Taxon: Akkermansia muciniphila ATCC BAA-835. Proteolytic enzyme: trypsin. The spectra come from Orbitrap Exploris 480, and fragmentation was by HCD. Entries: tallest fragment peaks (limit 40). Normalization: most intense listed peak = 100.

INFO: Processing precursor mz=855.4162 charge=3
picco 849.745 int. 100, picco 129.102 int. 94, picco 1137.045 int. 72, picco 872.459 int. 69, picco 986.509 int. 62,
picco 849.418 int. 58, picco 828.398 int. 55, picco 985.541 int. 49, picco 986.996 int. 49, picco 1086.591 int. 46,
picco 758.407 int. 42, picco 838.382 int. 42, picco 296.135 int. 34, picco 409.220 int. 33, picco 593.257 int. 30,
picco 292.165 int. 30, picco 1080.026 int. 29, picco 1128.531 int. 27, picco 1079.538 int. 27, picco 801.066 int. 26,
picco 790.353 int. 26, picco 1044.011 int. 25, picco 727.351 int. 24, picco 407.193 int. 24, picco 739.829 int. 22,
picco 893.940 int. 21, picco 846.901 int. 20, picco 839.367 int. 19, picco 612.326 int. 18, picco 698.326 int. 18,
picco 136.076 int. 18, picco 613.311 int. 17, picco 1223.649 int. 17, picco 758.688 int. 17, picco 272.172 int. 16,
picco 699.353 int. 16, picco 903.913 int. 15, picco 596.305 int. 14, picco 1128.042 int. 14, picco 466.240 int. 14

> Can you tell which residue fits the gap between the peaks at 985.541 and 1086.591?
Difference 101.050, in line with threonine (T) (residue mass 101.048).

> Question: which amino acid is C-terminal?
That is arginine (R).

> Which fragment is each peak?
immonium Y: 136.08
y(2): 272.17
b(2): 292.17
b(3): 407.19
int HTLN: 466.24
b(5): 593.26
y(12)²⁺: 612.33
y(13)²⁺: 699.35
b(12)²⁺: 739.83
y(8): 758.41
b(13)²⁺: 790.35
y(22)³⁺: 801.07
y(15)-NH3²⁺: 828.40
b(14)-NH3²⁺: 838.38
b(14)²⁺: 846.90
precursor-H2O³⁺: 849.42
precursor-NH3³⁺: 849.75
y(9): 872.46
y(16)²⁺: 893.94
b(15)²⁺: 903.91
y(10): 985.54
y(18)²⁺: 986.51
y(19)²⁺: 1044.01
y(20)²⁺: 1079.54
y(11): 1086.59
y(21)-H2O²⁺: 1128.04
y(21)-NH3²⁺: 1128.53
y(21)²⁺: 1137.05
y(12): 1223.65

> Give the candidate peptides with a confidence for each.
YKDADGKNQFC[Propionamide]HTLNGSGTALPR
Estimated confidence: very likely